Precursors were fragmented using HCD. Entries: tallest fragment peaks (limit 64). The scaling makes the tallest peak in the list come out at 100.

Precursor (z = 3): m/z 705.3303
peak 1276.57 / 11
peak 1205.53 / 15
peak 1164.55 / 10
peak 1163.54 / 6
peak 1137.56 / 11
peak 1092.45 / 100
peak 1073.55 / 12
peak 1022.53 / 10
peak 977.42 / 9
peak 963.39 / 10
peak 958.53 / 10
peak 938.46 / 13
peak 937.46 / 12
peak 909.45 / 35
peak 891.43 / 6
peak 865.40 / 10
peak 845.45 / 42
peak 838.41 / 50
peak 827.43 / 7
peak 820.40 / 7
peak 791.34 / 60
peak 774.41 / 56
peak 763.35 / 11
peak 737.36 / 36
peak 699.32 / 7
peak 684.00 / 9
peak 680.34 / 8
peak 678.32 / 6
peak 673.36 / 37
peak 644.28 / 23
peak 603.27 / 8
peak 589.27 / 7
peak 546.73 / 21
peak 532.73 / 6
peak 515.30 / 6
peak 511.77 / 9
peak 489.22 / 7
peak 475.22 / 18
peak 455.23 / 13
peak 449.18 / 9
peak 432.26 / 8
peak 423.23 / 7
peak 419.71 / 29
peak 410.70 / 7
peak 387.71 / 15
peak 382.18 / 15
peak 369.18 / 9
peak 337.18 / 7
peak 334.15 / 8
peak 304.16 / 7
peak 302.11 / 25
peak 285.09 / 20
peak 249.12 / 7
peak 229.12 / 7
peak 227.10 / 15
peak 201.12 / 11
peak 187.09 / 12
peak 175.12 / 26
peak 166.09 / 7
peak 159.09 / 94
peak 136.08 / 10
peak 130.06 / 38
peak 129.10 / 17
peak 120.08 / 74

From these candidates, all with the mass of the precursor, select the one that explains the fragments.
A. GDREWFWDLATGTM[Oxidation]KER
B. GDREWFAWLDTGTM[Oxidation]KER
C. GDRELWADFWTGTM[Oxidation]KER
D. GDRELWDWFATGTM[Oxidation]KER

(A)

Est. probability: 99%
Fragment assignments: 175.12 (y1); 304.16 (y2); 432.26 (y3); 680.34 (y5); 737.36 (y6); 369.18 (y6²⁺); 838.41 (y7); 419.71 (y7²⁺); 909.45 (y8); 455.23 (y8²⁺); 1022.53 (y9); 511.77 (y9²⁺); 1137.56 (y10); 644.28 (b5); 791.34 (b6); 977.42 (b7); 489.22 (b7²⁺); 1092.45 (b8); 546.73 (b8²⁺); 1205.53 (b9); 603.27 (b9²⁺); 1276.57 (b10); 515.30 (y4-CH4SO); 673.36 (y6-CH4SO); 337.18 (y6-CH4SO²⁺); 774.41 (y7-CH4SO); 820.40 (y7-H2O); 387.71 (y7-CH4SO²⁺); 410.70 (y7-H2O²⁺); 845.45 (y8-CH4SO); 891.43 (y8-H2O); 423.23 (y8-CH4SO²⁺); 958.53 (y9-CH4SO); 1073.55 (y10-CH4SO); 763.35 (a6); 684.00 (precursor-CH4SO³⁺); 699.32 (precursor-H2O³⁺); 201.12 (DL-CO internal); 229.12 (DL internal); 302.11 (WD internal); 334.15 (WF internal); 449.18 (FWD internal); 120.08 (imm F); 159.09 (imm W)